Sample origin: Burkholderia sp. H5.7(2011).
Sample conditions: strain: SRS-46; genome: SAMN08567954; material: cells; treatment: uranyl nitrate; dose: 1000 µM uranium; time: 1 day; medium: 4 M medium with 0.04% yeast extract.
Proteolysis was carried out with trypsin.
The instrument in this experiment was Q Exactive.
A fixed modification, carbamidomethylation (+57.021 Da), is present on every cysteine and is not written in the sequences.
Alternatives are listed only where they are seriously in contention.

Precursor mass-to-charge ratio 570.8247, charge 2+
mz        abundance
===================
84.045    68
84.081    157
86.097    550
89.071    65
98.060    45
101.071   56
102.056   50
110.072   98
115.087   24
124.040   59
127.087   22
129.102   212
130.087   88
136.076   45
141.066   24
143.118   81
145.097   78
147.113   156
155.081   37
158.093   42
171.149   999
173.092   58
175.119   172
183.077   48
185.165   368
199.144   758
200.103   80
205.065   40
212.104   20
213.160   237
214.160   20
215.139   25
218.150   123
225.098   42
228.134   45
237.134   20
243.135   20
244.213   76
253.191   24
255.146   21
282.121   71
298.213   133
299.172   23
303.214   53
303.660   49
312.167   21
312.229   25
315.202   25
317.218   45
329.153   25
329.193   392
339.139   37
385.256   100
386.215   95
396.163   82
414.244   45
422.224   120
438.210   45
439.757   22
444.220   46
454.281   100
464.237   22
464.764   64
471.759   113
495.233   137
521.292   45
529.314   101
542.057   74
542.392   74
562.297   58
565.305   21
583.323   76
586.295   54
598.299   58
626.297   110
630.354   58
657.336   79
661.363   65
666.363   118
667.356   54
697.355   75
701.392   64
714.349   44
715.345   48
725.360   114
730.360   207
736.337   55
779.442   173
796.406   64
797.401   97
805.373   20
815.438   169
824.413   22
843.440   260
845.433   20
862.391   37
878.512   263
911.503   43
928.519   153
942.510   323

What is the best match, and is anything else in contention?
VVVLM(+15.99)EHVAK
Assignment confidence: 0.99

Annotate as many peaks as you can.
147.113: y1; 218.150: y2; 317.218: y3; 454.281: y4; 583.323: y5; 730.360: y6; 843.440: y7; 422.224: y7 2+; 942.510: y8; 471.759: y8 2+; 521.292: y9 2+; 199.144: b2; 298.213: b3; 129.102: y1-H2O; 130.087: y1-NH3; 565.305: y5-H2O; 666.363: y6-CH4SO; 779.442: y7-CH4SO; 878.512: y8-CH4SO; 439.757: y8-CH4SO 2+; 171.149: a2; 237.134: internal-HV; 312.229: internal-VVL; 84.045: immonium E-H2O; 84.081: immonium K-NH3; 86.097: immonium L/I; 102.056: immonium E; 110.072: immonium H
Probably mixed in: IVLNATPEKR [z=2] - 175.119: y1; 213.160: b2; 303.214: y2; 529.314: y4; 630.354: y5; 701.392: y6; 815.438: y7; 928.519: y8